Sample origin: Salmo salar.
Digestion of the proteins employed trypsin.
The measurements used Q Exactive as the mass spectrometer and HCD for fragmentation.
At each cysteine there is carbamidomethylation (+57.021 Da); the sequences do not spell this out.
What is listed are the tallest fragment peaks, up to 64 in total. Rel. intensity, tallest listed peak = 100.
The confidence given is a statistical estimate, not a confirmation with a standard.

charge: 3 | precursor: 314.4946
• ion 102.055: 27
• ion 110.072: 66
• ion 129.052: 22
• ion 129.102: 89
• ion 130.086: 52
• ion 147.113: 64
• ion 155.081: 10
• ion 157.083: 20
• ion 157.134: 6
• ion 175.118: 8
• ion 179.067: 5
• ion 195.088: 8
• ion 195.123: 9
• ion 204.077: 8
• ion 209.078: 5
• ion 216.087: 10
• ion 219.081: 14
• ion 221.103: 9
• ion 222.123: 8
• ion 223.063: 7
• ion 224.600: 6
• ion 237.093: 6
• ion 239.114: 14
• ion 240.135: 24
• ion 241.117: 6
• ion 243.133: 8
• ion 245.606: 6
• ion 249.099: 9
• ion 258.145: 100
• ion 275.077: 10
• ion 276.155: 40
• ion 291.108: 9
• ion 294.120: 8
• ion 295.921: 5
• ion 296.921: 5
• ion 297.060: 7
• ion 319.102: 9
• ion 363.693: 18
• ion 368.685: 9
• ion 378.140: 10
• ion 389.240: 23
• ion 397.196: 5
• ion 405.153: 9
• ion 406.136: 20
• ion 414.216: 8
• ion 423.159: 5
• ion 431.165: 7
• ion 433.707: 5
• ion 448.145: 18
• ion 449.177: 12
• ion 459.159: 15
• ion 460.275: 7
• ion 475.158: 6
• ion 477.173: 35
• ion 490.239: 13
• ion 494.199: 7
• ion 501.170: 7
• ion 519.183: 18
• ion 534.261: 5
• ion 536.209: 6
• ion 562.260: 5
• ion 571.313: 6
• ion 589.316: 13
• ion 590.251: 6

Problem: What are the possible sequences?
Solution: NTHEALEK 99%

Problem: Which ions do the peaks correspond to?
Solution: 147.113 = y1, 276.155 = y2, 389.240 = y3, 195.123 = y3^2+, 460.275 = y4, 589.316 = y5, 363.693 = y6^2+, 414.216 = y7^2+, 129.102 = y1-18, 130.086 = y1-17, 258.145 = y2-18, 571.313 = y5-18, 536.209 = b5-17, 221.103 = int(TH-18), 239.114 = int(TH), 243.133 = int(LE), 102.055 = imm. E, 110.072 = imm. H